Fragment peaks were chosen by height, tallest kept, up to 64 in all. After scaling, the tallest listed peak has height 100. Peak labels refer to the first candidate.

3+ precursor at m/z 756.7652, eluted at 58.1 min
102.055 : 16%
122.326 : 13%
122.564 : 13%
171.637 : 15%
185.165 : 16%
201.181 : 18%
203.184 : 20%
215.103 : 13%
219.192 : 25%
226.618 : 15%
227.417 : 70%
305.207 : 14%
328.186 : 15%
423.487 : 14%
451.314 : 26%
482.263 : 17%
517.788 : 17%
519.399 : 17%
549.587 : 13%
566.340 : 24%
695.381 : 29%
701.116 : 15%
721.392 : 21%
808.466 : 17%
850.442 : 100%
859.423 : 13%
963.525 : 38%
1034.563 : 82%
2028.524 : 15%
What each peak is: Imm-E = 102.055, internal-VD = 215.103, internal-LVD = 328.186, y1 = 451.314, y2 = 566.340, y3 = 695.381, b4 = 721.392, y4 = 808.466, b5 = 850.442, b6 = 963.525, b7 = 1034.563
Hits:
- [+304.2054]-SLTDELALVDVLEDK[+304.2054] [confident, 99%]
Chemical formula: C86[13C]14H170N22[15N]2O34; Cleavages seen: 8 of 14; Neutral mass: 2267.274 Da

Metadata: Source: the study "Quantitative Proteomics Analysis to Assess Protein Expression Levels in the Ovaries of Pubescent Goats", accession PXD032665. The sample material stems from Capra hircus. The sample: strain: Anhui white goat; material: ovary; itraq mix: prepubertal and pubertal ovaries. The proteins underwent trypsin digestion. The instrument used was Q Exactive HF.